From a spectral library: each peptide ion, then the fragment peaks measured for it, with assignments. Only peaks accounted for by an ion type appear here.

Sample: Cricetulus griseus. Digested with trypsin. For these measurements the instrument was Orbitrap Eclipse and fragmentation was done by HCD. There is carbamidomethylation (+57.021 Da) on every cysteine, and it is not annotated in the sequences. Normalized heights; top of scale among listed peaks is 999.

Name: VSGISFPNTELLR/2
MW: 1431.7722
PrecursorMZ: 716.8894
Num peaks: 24
159.111 41 a2
169.097 30 b2-H2O
171.112 40 internal-GI
173.127 44 internal-IS-CO
175.119 90 y1
187.107 67 b2
201.123 43 internal-IS
216.097 56 internal-NT
226.118 271 b3-H2O
240.133 42 internal-SGI-H2O
244.129 143 b3
245.128 38 internal-FP
258.144 68 internal-SGI
329.217 195 a4
357.212 55 b4
401.285 29 y3
421.739 86 y7++
495.267 40 y8++
745.414 35 y6
842.472 999 y7
989.537 297 y8
1076.572 868 y9
1246.693 128 y11
1333.698 47 y12
Match probability: 0.99

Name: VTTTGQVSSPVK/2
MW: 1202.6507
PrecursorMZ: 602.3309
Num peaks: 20
129.102 999 y1-H2O
130.086 307 y1-NH3
147.113 544 y1
173.128 524 a2
183.112 155 b2-H2O
185.093 126 internal-SP
201.124 456 b2
284.163 293 b3-H2O
343.234 249 y3
430.266 120 y4
451.749 113 y9++
493.269 252 y10-H2O++
517.298 262 y5
593.320 217 p-H2O++
616.365 234 y6
744.433 477 y7
801.445 801 y8
902.491 601 y9
1003.539 893 y10
1104.595 223 y11
Match probability: 0.99